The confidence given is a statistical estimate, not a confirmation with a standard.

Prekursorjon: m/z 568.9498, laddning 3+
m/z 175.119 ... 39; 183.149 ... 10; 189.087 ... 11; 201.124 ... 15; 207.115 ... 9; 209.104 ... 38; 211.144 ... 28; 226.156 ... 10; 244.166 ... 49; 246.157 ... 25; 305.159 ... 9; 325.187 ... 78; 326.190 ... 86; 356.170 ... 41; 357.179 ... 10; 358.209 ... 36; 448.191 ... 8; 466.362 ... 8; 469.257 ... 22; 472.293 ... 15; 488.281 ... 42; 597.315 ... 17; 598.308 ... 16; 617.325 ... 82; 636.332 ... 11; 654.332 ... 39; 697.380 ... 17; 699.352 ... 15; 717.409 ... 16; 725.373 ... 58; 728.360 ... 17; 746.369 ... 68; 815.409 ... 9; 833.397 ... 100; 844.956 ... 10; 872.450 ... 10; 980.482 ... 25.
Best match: AHFLQGAFSEEELAR - very high, 99%
Modified residues: none
Monoisotopic mass: 1703.8267 Da
Precursor error: +0.5 ppm
Share of listed intensity explained: 59%
Bonds covered: 12 of 14
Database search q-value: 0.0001
Source protein: Stabilin-1 (Stab1, Q8R4Y4)
Protein positions: 1055-1069
Assignments:
m/z 175.119: y1
m/z 209.104: b2
m/z 246.157: y2
m/z 356.170: b3
m/z 469.257: b4
m/z 488.281: y4
m/z 597.315: b5
m/z 617.325: y5
m/z 636.332: b6-H2O
m/z 654.332: b6
m/z 697.380: a7
m/z 725.373: b7
m/z 728.360: y6-H2O
m/z 746.369: y6
m/z 833.397: y7
m/z 872.450: b8
m/z 980.482: y8

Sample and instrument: Organism of origin: Mus musculus. Proteolytic enzyme: trypsin. MS2 spectra: HCD, acquired on Orbitrap Exploris 480.